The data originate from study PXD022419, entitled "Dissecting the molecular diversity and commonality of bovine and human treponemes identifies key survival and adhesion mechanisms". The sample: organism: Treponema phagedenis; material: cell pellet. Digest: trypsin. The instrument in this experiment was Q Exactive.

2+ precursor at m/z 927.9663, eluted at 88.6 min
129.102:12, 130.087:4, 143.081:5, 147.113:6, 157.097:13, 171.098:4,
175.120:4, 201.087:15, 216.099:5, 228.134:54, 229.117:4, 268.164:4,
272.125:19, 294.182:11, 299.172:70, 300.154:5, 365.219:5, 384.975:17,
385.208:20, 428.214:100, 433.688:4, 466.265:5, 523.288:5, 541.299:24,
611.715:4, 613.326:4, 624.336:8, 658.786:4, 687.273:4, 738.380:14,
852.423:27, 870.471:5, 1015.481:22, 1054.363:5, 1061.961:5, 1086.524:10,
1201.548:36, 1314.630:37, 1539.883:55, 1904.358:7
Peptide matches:
1) [+43.0058]-LAAEIIDAYNNTGTAFK [85%]
Formula: C82H127N21O28
Theoretical neutral mass: 1853.9159 Da
Precursor error: +1.1 ppm
Cleavages seen: 16 of 16
Measured neutral mass: 1853.918 Da
Stretches of unproven order: none
Labelled peaks: 129.102 a_1, 130.087 y_1-NH3, 143.081 internal AA, 147.113 y_1, 157.097 b_1, 201.087 internal AE, 216.099 internal NT, 228.134 b_2, 229.117 internal ID, 272.125 internal AAE, 294.182 y_2, 299.172 b_3, 300.154 internal IDA, 365.219 y_3, 385.208 internal AAEI, 428.214 b_4, 466.265 y_4, 523.288 y_5, 541.299 b_5, 624.336 y_6, 738.380 y_7, 852.423 y_8, 1015.481 y_9, 1086.524 y_10, 1201.548 y_11, 1314.630 y_12